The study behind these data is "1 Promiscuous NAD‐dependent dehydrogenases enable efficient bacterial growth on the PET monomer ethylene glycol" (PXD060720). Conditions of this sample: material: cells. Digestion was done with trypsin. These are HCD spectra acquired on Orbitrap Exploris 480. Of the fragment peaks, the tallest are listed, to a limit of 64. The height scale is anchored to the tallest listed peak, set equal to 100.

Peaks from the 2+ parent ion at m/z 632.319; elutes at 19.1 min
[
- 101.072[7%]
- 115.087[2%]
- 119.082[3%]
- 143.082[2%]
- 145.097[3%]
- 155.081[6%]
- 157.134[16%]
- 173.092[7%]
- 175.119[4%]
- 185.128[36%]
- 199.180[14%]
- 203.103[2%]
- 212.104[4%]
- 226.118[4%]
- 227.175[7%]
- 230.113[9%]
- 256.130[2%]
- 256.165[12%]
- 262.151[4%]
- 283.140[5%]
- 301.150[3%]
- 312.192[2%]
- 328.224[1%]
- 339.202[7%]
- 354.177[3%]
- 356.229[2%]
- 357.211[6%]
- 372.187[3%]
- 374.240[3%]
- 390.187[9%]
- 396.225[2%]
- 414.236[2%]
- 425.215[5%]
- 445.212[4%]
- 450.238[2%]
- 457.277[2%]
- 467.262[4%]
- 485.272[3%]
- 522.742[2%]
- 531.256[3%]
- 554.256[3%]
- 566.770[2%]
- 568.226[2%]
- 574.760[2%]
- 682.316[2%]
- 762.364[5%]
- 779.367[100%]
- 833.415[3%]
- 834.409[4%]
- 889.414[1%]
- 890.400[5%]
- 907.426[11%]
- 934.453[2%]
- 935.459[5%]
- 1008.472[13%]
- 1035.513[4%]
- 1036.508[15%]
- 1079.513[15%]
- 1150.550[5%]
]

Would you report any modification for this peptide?
No, nothing to report.

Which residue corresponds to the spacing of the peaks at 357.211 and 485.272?
The gap amounts to 128.061; the matching residue is glutamine (Q) at residue mass 128.059.

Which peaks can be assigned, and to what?
175.119 y1 +R | 262.151 y2 +S | 425.215 y3 +Y | 554.256 y4 +E | 682.316 y5 +Q | 779.367 y6 +P | 390.187 y6^2 | 907.426 y7 +Q | 1008.472 y8 +T | 1079.513 y9 +A | 1150.550 y10 +A | 185.128 b2 +LA | 256.165 b3 +A | 357.211 b4 +T | 485.272 b5 +Q | 889.414 y7-H2O | 890.400 y7-NH3 | 445.212 y7-H2O^2 | 531.256 y9-H2O^2 | 566.770 y10-H2O^2 | 339.202 b4-H2O | 467.262 b5-H2O | 157.134 a2 | 457.277 a5 | 115.087 internal AA-CO | 143.082 internal AA | 145.097 internal AT-CO | 155.081 internal AT-H2O | 173.092 internal AT | 212.104 internal TQ-H2O | 226.118 internal QP | 230.113 internal TQ | 283.140 internal ATQ-H2O | 301.150 internal ATQ | 354.177 internal QPQ | 372.187 internal AATQ | 101.072 imm Q

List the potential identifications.
LAATQPQEYSR (confidence 0.99)

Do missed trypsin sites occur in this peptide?
No missed cleavages.

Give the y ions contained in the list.
y1, y2, y3, y4, y5, y6, y7, y8, y9 and y10.

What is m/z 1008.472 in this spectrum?
m/z 1008.472 is assigned as y8, that is, the last 8 residues (TQPQEYSR), charge 1+.

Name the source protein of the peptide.
DUF475 domain-containing protein (Pden_2194, A1B442), residues 111 to 121.